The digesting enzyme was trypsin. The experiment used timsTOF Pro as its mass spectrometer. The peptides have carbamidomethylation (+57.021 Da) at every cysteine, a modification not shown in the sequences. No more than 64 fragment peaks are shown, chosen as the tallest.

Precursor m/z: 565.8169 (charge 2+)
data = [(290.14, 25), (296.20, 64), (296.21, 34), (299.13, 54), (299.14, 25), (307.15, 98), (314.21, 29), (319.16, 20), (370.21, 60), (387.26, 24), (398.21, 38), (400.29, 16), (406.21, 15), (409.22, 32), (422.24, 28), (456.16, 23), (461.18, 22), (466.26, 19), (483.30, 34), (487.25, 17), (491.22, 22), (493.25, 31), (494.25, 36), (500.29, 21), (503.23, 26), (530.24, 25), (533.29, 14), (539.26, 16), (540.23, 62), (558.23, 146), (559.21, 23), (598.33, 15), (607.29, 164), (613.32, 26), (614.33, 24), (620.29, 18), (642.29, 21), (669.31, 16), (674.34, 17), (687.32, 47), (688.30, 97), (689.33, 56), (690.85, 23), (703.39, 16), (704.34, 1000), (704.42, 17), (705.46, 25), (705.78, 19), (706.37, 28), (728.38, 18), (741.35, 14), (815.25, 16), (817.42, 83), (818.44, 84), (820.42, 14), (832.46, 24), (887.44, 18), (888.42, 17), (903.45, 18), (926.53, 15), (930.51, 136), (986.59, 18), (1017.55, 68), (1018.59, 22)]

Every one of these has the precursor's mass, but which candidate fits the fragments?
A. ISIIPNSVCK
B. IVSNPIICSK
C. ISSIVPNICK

Which one? A, ISIIPNSVCK. The b and y ions that match come to 10 for A, 1 for B and 4 for C.

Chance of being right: 99%
Ion assignments: 307.15 -> y2 | 406.21 -> y3 | 493.25 -> y4 | 607.29 -> y5 | 704.34 -> y6 | 817.42 -> y7 | 409.22 -> y7++ | 930.51 -> y8 | 1017.55 -> y9 | 314.21 -> b3 | 687.32 -> y6-NH3 | 296.20 -> b3-H2O | 299.13 -> int PNS | 398.21 -> int PNSV | 558.23 -> int PNSVC